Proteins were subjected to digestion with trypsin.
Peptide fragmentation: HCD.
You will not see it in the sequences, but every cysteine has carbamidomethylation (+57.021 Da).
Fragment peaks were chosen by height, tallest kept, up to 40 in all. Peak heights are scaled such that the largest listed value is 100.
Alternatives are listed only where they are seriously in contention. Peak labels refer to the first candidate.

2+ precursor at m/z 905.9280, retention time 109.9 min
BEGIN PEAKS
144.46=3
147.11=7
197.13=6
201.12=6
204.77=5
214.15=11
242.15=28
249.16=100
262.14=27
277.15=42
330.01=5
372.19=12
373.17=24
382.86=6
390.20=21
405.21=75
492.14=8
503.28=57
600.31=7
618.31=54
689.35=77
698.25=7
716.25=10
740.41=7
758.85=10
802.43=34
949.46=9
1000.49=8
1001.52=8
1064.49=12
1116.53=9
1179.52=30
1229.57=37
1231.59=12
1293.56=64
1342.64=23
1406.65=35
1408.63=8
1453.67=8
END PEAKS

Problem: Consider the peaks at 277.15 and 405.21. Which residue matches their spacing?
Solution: The spacing of 128.06 matches glutamine (Q), whose residue mass is 128.06.

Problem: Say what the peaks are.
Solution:
147.11: y1 +K
262.14: y2 +D
390.20: y3 +Q
503.28: y4 +L
618.31: y5 +D
689.35: y6 +A
802.43: y7 +I
949.46: y8 +M(ox)
1064.49: y9 +D
1179.52: y10 +D
1293.56: y11 +N
1406.65: y12 +I
277.15: b2 +YL
405.21: b3 +Q
372.19: y3-H2O
373.17: y3-NH3
1000.49: y9-CH4SO
1229.57: y11-CH4SO
1342.64: y12-CH4SO
758.85: y13-H2O++
249.16: a2
214.15: int LQ-CO
242.15: int LQ
492.14: int NDDM(ox)

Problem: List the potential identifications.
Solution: YLQINDDM(ox)IADLQDK
Probability correct: 99%

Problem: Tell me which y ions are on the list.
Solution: y1, y2, y3, y4, y5, y6, y7, y8, y9, y10, y11 and y12.